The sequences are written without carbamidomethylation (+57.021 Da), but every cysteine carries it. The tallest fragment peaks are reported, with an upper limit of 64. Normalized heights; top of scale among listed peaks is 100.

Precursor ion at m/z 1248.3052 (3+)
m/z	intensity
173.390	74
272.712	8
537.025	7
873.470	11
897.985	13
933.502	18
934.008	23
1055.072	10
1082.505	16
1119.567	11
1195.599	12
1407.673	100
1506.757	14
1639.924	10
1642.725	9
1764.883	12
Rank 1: SSMVLELLPKPEVEELALEEVPDISYSDIGGLDR
Assignment confidence: toss-up, 60%
Neutral mass: 3741.894 Da
Marked peaks: y13 = 1407.673, b17++ 13C = 934.008, b17++ = 933.502, y10 = 1082.505, y14 = 1506.757, b16++ = 897.985, y11 = 1195.599, b8 = 873.470

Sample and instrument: Organism of origin: Ferrimicrobium acidiphilum DSM 19497. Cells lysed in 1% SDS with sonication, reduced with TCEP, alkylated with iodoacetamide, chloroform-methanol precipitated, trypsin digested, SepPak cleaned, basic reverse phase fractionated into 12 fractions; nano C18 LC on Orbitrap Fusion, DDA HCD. Recorded for this sample: run type: fraction series; strain: DSM 19497; material: cells; fraction: basic reverse phase fraction 11. Protease used: trypsin. Mass spectrometer: Orbitrap Fusion. Fragmentation method: HCD.